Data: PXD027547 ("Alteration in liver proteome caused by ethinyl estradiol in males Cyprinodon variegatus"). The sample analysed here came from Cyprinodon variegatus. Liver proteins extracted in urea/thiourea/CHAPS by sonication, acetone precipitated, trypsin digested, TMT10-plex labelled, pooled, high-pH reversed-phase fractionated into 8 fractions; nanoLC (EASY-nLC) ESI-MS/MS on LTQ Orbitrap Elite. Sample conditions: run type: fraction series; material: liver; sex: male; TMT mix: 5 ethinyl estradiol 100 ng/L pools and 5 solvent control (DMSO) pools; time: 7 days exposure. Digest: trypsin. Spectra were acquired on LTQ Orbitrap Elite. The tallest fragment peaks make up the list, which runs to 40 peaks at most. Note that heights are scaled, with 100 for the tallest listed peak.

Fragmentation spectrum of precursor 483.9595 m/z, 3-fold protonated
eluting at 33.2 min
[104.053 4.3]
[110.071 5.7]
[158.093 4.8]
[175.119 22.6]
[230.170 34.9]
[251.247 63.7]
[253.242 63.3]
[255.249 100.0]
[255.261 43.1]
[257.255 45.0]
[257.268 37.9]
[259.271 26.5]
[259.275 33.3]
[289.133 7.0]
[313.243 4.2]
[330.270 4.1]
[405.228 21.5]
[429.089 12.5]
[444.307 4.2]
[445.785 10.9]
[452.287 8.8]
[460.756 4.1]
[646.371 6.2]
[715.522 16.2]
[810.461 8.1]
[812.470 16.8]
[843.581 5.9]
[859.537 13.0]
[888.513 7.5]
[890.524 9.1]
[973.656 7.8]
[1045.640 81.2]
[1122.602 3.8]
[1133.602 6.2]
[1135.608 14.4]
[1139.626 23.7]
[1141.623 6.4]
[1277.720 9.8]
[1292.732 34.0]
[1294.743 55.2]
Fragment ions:
y1 +R 175.119
y3 +VM 405.228
b2 +K(tmt)K(tmt) 715.522
b3 +Q 843.581
b5 +SD 1045.640
y1-NH3 158.093
y2-NH3 289.133
a1 330.270
imm M 104.053
whole tag 230.170
Putative peptide: K(tmt)K(tmt)QSDVMR, probability 55%